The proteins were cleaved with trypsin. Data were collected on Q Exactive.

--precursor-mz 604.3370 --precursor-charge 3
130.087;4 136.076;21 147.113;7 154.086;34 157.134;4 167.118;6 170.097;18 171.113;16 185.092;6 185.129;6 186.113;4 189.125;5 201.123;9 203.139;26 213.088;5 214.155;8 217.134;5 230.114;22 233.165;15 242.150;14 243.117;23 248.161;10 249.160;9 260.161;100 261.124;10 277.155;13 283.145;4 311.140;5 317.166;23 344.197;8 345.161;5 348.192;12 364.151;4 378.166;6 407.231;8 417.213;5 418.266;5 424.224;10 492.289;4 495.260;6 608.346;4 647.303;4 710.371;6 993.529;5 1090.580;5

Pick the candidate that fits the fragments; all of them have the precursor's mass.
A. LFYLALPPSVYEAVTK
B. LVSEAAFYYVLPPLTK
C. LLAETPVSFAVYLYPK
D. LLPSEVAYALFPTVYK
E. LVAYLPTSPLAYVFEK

Answer: A

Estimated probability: 0.98
Interpreted peaks:
130.09: y1-NH3
136.08: Y immonium
147.11: y1
201.12: y4-NH3²⁺
233.17: a2
248.16: y2
418.27: y4
424.22: b3
608.35: b5
710.37: y6
993.53: y9
1090.58: y10